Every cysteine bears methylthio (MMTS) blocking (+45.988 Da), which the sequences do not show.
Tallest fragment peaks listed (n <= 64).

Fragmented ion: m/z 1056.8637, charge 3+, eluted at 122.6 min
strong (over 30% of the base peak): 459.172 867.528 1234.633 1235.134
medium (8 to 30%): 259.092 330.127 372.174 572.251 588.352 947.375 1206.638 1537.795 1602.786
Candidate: AEEEIEPM(ox)TQQETDGLKQDIPPLLAQTK (uncertain)
Neutral mass: 3167.569 Da
Peak assignments: 867.53 is y8 | 1235.13 is y22++ 13C | 459.17 is b4 | 1234.63 is y22++ | 330.13 is b3 | 259.09 is int(EE) | 372.17 is int(EEI) | 572.25 is b5

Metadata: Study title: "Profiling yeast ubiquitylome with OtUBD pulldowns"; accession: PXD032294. Origin (species): Saccharomyces cerevisiae. Recorded for this sample: material: whole cell lysate, affinity pulldown eluate; medium: YPD; time: mid-exponential phase. The proteins had been digested by trypsin. Instrument | Q Exactive.